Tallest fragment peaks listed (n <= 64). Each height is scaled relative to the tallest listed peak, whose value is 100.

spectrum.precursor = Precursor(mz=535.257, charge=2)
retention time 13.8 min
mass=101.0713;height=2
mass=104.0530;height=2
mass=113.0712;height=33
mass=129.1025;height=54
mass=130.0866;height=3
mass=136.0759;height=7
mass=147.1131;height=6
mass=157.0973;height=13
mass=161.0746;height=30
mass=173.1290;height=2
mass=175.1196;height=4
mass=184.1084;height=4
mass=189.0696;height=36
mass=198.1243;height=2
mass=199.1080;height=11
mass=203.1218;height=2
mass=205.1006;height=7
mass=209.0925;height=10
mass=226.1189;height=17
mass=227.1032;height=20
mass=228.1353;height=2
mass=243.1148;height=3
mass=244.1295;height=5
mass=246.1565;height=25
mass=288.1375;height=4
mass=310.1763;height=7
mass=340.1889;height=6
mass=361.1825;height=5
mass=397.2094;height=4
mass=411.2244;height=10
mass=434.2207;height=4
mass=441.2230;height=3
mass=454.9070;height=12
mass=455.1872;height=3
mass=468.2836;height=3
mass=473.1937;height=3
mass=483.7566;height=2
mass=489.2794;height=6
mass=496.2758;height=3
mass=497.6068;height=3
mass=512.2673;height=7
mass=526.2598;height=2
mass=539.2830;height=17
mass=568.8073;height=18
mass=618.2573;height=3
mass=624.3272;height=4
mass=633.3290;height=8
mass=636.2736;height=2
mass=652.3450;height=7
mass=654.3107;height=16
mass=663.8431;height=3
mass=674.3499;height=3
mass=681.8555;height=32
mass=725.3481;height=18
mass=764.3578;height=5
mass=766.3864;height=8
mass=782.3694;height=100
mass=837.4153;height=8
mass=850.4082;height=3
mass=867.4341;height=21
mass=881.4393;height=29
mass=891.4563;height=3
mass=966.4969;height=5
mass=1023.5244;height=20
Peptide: GMVGADGATYK
Confidence: 0.99
Other possibilities: -
Chemical formula: C45H72N12O16S
Intensity explained: 50%
Neutral mass: 1068.499 Da
Order not fixed by the main ion series: G1-M2, G7-A8
Labelled peaks:
y_8	782.3694
y_1-H2O	129.1025
b_2	189.0696
a_2	161.0746
y_9	881.4393
y_7	725.3481
y_5	539.2830
y_6	654.3107
int. VG	157.0973
y_3	411.2244
y_2	310.1763
Imm-Y	136.0759
y_1	147.1131
y_8-H2O	764.3578
b_3	288.1375
y_9 2+	441.2230
y_1-NH3	130.0866
Imm-M	104.0530
int. VGA	228.1353

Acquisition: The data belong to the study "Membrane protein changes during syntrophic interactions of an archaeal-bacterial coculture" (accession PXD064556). The study covers Nitratidesulfovibrio vulgaris str. Hildenborough and Methanococcus maripaludis S2. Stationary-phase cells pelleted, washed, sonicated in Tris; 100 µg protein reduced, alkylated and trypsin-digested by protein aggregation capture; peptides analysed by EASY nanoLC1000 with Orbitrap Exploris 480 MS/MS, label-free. Experimental condition: treatment: monoculture; material: whole cells; medium: CCMA medium, anaerobic, 37 °C; time: stationary phase. Digestion enzyme: trypsin. Spectra were acquired by HCD fragmentation; the instrument was Orbitrap Exploris 480.